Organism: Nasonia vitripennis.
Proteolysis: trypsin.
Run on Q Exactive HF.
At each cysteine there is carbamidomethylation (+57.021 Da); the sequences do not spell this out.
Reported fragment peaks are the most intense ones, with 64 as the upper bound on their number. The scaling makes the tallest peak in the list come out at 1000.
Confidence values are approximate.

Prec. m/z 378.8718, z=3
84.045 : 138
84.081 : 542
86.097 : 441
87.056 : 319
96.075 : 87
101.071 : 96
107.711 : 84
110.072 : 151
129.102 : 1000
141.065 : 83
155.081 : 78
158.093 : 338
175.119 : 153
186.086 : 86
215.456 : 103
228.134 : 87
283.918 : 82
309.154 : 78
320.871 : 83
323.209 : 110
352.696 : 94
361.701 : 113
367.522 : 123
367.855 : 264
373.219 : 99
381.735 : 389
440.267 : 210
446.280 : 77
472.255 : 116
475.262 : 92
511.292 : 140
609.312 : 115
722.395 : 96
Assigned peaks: immonium K-NH3 at 84.081, immonium L/I at 86.097, a1 at 87.056, immonium H at 110.072, y1-H2O at 129.102, a2 at 158.093, b2 at 186.086, int. GAV at 228.134, y6-H2O²⁺ at 352.696, y6²⁺ at 361.701, y4 at 472.255, y9²⁺ at 475.262, y5 at 609.312, y6 at 722.395
Top hit: NAGAVIHTHSK 90%
Error: -0.5 ppm
Intensity explained: 59%
Backbone bonds with an ion: 4 of 10
Source protein: Probable methylthioribulose-1-phosphate dehydratase (A0A7M6UC83)
Taxon: Nasonia vitripennis
Measured neutral mass: 1133.594 Da
Order taken from the database: N1-A2, G3-V5, T8-K11